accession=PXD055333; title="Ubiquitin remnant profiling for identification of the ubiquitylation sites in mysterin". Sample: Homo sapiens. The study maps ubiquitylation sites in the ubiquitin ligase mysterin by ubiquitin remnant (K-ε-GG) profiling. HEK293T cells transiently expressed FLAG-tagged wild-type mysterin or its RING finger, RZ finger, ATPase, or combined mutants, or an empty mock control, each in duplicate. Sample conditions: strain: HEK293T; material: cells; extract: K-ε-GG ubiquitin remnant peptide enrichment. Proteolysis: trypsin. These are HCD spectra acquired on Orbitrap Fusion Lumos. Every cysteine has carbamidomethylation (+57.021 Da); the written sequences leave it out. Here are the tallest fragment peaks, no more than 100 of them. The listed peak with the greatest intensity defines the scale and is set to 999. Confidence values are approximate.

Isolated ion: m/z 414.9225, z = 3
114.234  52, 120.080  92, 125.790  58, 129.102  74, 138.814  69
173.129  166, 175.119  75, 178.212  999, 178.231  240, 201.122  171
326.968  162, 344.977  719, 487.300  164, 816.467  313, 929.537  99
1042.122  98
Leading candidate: ISLISK(gg)AQIR, 0.95
Modified residues: a diglycine remnant of ubiquitin on K6; Calculated mass: 1241.7456 Da; Precursor mass error: +0.1 ppm; Bonds covered: 5 of 9; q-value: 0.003; From protein: Protein LSM14 homolog B (LSM14B, Q9BX40); Residues: 14-23; Organism: Homo sapiens; Neutral mass: 1241.746 Da
Ions assigned: 175.119 y1 | 487.300 y4 | 816.467 y6 | 929.537 y7 | 201.122 b2 | 173.129 a2